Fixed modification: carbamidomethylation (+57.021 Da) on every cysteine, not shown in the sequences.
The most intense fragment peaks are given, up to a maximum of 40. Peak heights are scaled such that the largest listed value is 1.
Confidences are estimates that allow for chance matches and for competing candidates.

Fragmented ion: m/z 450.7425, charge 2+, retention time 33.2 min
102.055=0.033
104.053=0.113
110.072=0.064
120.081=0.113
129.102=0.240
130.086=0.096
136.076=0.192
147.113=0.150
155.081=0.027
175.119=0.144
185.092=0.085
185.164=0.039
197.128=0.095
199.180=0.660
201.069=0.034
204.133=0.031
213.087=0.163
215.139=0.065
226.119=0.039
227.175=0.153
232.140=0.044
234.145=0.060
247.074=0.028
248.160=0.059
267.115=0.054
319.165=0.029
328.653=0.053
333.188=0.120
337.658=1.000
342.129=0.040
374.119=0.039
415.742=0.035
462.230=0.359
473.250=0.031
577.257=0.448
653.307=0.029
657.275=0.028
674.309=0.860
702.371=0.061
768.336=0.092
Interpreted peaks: y1 +R (175.119), y2 +G (232.140), y3 +T (333.188), y4 +E (462.230), y5 +D (577.257), y6 +P (674.309), y6++ (337.658), b2 +LL (227.175), y6-H2O++ (328.653), a2 (199.180), internal-PD-CO (185.092), internal-PD (213.087), internal-PDE (342.129), Imm-E (102.055)
Peptide: LLPDETGR, probability 0.99
Modifications: none; Molecular formula: C38H65N11O14; Monoisotopic mass: 899.4712 Da; Bond coverage: 6 of 7; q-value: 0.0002; Source protein: Coilin (Coil, Q5SU73); Measured neutral mass: 899.470 Da

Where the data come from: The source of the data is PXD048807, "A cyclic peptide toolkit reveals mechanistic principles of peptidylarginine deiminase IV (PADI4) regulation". Taxon: Mus musculus. The sample: strain: E14 mouse embryonic stem cells; material: cell lysate; genotype: stable expression of human PADI4; extract: cyclic peptide pull-down. Enzymatic digestion was performed using trypsin. Spectra were acquired by HCD fragmentation; the instrument was Q Exactive.